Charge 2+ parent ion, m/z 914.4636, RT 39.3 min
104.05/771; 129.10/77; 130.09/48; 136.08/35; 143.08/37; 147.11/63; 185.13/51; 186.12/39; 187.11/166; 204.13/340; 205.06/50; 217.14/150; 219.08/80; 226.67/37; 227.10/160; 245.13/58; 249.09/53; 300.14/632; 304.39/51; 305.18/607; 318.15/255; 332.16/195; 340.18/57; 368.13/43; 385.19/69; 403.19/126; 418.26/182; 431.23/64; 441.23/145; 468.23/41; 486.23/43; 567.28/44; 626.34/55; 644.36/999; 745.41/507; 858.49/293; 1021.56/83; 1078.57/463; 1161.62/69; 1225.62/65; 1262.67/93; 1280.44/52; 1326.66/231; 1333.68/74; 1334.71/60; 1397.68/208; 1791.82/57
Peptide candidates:
#1 VSMLATM(ox)GYITPEITGK | 0.60
#2 VSMLATM(ox)GYITPELTGK | 0.40
Neutral mass: 1826.913 Da
Peak annotations (first sequence):
- imm(M), 104.05
- y(1)-H2O+, 129.10
- y(1)-NH3+, 130.09
- imm(Y), 136.08
- y(1)+, 147.11
- LA internal, 185.13
- y(2)-H2O+, 186.12
- b(2)+, 187.11
- y(2)+, 204.13
- M(ox)G internal, 205.06
- ML-CO internal, 217.14
- SM internal, 219.08
- PE internal, 227.10
- ML internal, 245.13
- TM(ox) internal, 249.09
- b(3)-H2O+, 300.14
- y(3)+, 305.18
- b(3)+, 318.15
- SML internal, 332.16
- y(4)+, 418.26
- b(4)+, 431.23
- ITPE internal, 441.23
- y(6)-H2O+, 626.34
- y(6)+, 644.36
- y(7)+, 745.41
- y(8)+, 858.49
- y(9)+, 1021.56
- y(10)+, 1078.57
- y(11)+, 1225.62
- y(12)-CH4SO+, 1262.67
- y(12)+, 1326.66
- y(13)+, 1397.68

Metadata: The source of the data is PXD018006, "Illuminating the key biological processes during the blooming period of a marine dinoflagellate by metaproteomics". The origin of the sample is Prorocentrum donghaiense. The sample: material: cells (field phytoplankton); setting: coastal sea, dinoflagellate bloom area; extract: tryptic peptides, high-pH reversed-phase fraction. Peptides were generated by digestion with trypsin. Fragmentation: HCD; instrument: Q Exactive HF.